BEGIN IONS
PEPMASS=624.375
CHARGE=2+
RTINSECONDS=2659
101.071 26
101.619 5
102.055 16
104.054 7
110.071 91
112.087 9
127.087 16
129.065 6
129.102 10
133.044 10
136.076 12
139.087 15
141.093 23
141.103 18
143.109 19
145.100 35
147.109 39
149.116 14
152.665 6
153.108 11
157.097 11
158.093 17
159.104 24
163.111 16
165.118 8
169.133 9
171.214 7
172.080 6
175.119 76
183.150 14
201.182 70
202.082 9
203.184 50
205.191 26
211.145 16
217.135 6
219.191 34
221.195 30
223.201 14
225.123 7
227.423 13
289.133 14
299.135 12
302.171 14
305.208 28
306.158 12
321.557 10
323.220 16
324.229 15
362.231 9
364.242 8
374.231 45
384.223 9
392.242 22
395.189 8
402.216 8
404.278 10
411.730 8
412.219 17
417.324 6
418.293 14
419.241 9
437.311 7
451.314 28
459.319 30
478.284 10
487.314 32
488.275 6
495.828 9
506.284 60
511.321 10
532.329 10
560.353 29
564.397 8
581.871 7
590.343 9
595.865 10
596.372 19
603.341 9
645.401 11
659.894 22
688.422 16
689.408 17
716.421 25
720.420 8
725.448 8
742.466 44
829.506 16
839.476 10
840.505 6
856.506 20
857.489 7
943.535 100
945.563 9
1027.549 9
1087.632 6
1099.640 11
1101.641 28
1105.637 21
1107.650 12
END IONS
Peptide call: (+304.21)-SNPLILMR
How sure: 0.99
Chemical formula: C48[13C]7H98N15[15N]O14S; Calculated monoisotopic mass: 1246.7374 Da; Bond coverage: 7 of 7; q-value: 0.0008; Neutral mass: 1246.735 Da
Fragment annotation:
104.05  immonium M
112.09  immonium R-NH3
158.09  y1-NH3
175.12  y1
289.13  y2-NH3
306.16  y2
324.23  int. PLI
392.24  b1
402.22  y3-NH3
419.24  y3
437.31  int. PLIL
478.28  a2
488.28  b2-H2O
506.28  b2
532.33  y4
603.34  b3
645.40  y5
688.42  a4
716.42  b4
725.45  y6-NH3
742.47  y6
829.51  b5
839.48  y7-NH3
856.51  y7

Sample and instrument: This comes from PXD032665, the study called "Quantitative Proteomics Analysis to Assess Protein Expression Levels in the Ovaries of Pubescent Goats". Taxon: Capra hircus. Experimental condition: strain: Anhui white goat; material: ovary; itraq mix: prepubertal and pubertal ovaries. The proteins had been digested by trypsin. The instrument was Q Exactive HF.